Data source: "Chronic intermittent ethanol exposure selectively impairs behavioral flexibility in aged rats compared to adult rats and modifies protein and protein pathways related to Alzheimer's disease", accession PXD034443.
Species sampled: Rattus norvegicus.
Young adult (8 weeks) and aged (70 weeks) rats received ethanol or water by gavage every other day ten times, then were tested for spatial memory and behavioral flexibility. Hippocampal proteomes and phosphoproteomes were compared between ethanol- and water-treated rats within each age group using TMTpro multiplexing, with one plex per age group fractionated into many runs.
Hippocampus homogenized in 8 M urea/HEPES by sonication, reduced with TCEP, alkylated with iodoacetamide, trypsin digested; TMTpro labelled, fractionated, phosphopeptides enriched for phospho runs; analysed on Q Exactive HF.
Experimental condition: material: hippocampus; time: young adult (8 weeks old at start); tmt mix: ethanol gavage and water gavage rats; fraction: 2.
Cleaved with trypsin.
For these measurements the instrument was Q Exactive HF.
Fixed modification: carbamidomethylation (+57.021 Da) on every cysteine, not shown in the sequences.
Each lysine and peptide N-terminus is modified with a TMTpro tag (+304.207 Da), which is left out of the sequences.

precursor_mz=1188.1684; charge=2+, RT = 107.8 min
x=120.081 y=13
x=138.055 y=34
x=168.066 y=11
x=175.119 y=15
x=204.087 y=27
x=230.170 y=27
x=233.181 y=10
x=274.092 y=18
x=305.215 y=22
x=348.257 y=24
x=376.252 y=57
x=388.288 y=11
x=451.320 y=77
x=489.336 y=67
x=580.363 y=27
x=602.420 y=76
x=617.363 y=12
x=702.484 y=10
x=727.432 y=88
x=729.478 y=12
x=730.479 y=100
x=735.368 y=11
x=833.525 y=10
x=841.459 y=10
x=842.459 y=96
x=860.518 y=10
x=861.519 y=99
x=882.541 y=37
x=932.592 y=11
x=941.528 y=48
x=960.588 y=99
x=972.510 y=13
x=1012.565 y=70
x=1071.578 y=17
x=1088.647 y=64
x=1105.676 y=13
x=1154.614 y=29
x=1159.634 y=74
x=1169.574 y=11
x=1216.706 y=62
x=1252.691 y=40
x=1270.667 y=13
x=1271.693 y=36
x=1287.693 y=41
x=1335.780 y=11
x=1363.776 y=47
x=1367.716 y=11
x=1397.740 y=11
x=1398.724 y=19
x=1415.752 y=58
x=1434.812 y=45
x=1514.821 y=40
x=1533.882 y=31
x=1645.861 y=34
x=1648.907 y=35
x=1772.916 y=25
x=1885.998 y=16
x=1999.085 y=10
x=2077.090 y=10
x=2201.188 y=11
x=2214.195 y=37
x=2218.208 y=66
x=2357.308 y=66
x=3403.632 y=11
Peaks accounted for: 120.081 immonium F, 305.215 whole tag, 348.257 a1, 376.252 b1, 451.320 y1, 489.336 b2, 580.363 y2, 602.420 b3, 702.484 a4, 727.432 y3, 730.479 b4, 833.525 a5, 842.459 y4, 861.519 b5, 932.592 a6, 941.528 y5, 960.588 b6, 1012.565 y6, 1088.647 b7, 1159.634 y7, 1216.706 b8, 1270.667 y8-NH3, 1287.693 y8, 1335.780 a9, 1363.776 b9, 1397.740 y9-H2O, 1398.724 y9-NH3, 1415.752 y9, 1434.812 b10, 1514.821 y10, 1533.882 b11, 1645.861 y11, 1648.907 b12
Best match: ALLQMVQQFAVDFEK, probability 99%
Molecular formula: C97[13C]14H177N21[15N]4O29S
Share of listed intensity explained: 70%
Cleavages seen: 14 of 14
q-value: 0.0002
Observed mass: 2374.322 Da
Order not fixed by the main ion series: none